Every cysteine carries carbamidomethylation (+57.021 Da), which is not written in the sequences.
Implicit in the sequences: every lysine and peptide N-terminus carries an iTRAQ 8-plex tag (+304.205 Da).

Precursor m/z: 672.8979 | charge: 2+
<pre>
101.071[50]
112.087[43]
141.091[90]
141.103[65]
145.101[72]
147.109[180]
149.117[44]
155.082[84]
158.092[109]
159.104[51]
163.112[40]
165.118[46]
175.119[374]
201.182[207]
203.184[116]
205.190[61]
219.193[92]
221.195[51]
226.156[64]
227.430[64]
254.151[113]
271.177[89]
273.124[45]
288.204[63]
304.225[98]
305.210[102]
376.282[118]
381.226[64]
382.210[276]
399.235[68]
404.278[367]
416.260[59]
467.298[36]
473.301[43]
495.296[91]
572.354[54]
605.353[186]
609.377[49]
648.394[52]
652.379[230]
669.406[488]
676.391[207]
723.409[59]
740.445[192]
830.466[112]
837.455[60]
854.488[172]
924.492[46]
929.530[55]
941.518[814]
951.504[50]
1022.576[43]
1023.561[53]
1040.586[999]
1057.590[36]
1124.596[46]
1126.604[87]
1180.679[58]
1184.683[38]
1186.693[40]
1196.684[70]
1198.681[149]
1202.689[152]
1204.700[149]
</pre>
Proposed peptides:
#1 VSNAPGVQIR: very high
Molecular formula: C51[13C]7H101N18[15N]O17
Theoretical neutral mass: 1343.7828 Da
Precursor mass error: -1.2 ppm
Cleavages seen: 9 of 9
What each peak is: 101.071 is Q immonium | 112.087 is R-NH3 immonium | 155.082 is internal-PG | 158.092 is y1-NH3 | 175.119 is y1 | 254.151 is internal-PGV | 271.177 is y2-NH3 | 288.204 is y2 | 376.282 is a1 | 382.210 is internal-PGVQ | 399.235 is y3-NH3 | 404.278 is b1 | 416.260 is y3 | 473.301 is b2-H2O | 495.296 is internal-PGVQI | 572.354 is y5 | 605.353 is b3 | 648.394 is a4 | 652.379 is y6-NH3 | 669.406 is y6 | 676.391 is b4 | 723.409 is y7-NH3 | 740.445 is y7 | 830.466 is b6 | 837.455 is y8-NH3 | 854.488 is y8 | 924.492 is y9-NH3 | 929.530 is b7 | 941.518 is y9 | 1040.586 is b8-NH3 | 1057.590 is b8

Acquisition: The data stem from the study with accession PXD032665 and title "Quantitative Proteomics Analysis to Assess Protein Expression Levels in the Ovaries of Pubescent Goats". This sample is of Capra hircus origin. The sample: strain: Anhui white goat; material: ovary; itraq mix: prepubertal and pubertal ovaries. Peptides were generated by digestion with trypsin. Source instrument: Q Exactive HF.